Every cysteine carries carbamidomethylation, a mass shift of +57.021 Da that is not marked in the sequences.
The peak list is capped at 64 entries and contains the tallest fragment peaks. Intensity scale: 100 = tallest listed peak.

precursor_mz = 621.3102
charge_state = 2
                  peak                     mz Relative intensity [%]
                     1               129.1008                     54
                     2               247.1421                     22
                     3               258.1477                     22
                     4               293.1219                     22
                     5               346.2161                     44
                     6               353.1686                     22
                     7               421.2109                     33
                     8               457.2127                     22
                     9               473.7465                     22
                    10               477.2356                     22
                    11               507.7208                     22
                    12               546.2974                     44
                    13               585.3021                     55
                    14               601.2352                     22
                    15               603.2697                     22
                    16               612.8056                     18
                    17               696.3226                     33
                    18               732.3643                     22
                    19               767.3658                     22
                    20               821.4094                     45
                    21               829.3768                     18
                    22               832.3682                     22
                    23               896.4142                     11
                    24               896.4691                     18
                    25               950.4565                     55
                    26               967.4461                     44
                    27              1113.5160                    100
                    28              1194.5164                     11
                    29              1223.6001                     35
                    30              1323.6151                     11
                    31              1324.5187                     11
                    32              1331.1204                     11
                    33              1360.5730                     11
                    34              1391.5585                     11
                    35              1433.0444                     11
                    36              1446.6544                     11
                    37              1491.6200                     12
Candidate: KYEFQAEAQK 99%
Calculated monoisotopic mass: 1240.6088 Da
Error: -2.4 ppm
Share of listed intensity explained: 48%
Precursor neutral mass: 1240.606 Da
Residues whose order the peaks leave open: F4-Q5, Q9-K10
Labelled peaks: 1113.5160 = y(9), 950.4565 = y(8), 129.1008 = y(1)-H2O, 821.4094 = y(7), 546.2974 = y(5), 967.4461 = b(8), 421.2109 = b(3), 696.3226 = b(5), 258.1477 = y(2)-NH3, 767.3658 = b(6), 612.8056 = prec-NH3²⁺, 896.4142 = b(7)

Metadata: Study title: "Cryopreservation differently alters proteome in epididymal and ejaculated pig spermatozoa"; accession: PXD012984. The analysed material came from Sus scrofa domesticus. Sample details: material: spermatozoa. Peptides were produced with trypsin as the protease. Data acquired on TripleTOF 5600.